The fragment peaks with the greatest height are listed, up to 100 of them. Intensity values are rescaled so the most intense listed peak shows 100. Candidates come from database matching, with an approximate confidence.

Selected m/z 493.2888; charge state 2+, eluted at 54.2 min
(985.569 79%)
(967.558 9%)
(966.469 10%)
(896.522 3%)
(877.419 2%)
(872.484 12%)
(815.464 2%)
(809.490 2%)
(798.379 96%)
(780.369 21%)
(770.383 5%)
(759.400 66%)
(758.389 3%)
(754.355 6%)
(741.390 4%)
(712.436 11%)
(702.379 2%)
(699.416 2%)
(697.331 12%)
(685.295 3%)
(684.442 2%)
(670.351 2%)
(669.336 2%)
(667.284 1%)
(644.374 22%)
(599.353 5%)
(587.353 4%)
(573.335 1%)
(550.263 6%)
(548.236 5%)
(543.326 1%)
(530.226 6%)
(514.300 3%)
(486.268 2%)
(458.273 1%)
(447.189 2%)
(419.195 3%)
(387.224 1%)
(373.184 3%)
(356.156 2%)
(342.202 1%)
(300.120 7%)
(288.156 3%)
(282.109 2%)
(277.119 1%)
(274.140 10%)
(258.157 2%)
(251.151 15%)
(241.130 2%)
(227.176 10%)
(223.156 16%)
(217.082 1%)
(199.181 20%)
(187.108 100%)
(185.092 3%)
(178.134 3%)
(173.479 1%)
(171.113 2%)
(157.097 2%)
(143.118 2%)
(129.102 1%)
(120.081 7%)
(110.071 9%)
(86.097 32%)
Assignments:
  274.14 y3
  387.22 y4
  543.33 y5
  644.37 y6
  759.40 y7
  872.48 y8
  227.18 b2
  342.20 b3
  599.35 b5
  712.44 b6
  809.49 b7
  896.52 b8
  741.39 y7-H2O
  199.18 a2
  684.44 a6
  985.57 p
  373.18 int. DTR
  486.27 int. LDTR
  86.10 L/I immonium
Rank 1: LLDTRIPSA
Confidence: very strong, 99%
Molecular formula: C43H76N12O14
Calculated mass: 984.5604 Da
Error: +2.7 ppm
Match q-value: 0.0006
Protein match: THAP domain-containing protein 8 (THAP8, Q8NA92)
Protein positions: 266-274
Measured neutral mass: 984.563 Da
Order taken from the database: none

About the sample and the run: Material from Homo sapiens was analysed. Sample conditions: run type: fraction series; strain: SK-N-MC expressing HLA-A*02:01; material: cells; health: Ewing sarcoma; treatment: untreated; extract: HLA class I peptides (bb7.2 immunoprecipitation); fraction: 7. Note that the peptides were measured with no protease digestion. Instrument: Orbitrap Fusion.